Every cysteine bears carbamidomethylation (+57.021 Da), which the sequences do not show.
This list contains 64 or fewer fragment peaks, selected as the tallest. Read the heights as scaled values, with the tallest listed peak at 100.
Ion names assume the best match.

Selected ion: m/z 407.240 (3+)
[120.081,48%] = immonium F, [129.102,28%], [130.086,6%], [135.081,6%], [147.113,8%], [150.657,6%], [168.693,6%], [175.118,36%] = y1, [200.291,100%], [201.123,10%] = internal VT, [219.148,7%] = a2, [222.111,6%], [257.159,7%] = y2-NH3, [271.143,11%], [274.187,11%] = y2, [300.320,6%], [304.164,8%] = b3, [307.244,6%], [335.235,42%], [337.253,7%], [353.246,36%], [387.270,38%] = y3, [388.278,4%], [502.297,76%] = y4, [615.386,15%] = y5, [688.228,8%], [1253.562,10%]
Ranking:
1. VFGVTTLDIVR	99%
Mods: none | Elemental formula: C56H94N14O16 | Bond coverage: 6 of 10 | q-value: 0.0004 | Source protein: Malate dehydrogenase (408950, A0A7M7R6T1) | Position in protein: 169-179 | Organism: Apis mellifera | Observed mass: 1218.698 Da

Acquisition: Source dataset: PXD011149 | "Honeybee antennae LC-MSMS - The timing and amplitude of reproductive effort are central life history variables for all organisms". Sample organism: Apis mellifera. Enzymatic digestion was performed using trypsin. Note that the instrument was Q Exactive.